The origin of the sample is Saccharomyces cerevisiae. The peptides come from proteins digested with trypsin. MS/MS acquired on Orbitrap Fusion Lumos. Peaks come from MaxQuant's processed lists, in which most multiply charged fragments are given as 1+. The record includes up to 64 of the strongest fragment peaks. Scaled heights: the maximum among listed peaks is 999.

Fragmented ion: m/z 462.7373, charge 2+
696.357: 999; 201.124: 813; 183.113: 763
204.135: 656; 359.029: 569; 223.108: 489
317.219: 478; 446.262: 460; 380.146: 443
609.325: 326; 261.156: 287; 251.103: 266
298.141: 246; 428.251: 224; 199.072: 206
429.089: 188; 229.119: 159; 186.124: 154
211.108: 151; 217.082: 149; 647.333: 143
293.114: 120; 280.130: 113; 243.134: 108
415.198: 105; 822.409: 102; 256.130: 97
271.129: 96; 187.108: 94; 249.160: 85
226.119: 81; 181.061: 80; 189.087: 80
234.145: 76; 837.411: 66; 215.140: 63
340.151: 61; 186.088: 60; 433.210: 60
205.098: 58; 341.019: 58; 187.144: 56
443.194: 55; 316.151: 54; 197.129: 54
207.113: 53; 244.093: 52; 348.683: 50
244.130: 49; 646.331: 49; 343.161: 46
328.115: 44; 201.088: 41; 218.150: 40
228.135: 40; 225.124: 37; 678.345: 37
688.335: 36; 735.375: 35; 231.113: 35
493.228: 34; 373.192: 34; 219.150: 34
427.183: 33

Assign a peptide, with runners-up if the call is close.
EVSYEIGK 99%

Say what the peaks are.
y2 204.135 | y3 317.219 | y4 446.262 | y5 609.325 | y6 696.357 | y6++ 348.683 | b2 229.119 | b3 316.151 | y2-H2O 186.124 | y2-NH3 187.108 | y4-H2O 428.251 | y6-H2O 678.345 | b2-H2O 211.108 | b3-H2O 298.141 | a2 201.124 | int(EI-CO) 215.140 | int(SY-CO) 223.108 | int(EI-H2O) 225.124 | int(EI) 243.134 | int(SY) 251.103 | int(YE) 293.114 | int(SYE) 380.146 | int(SYEI) 493.228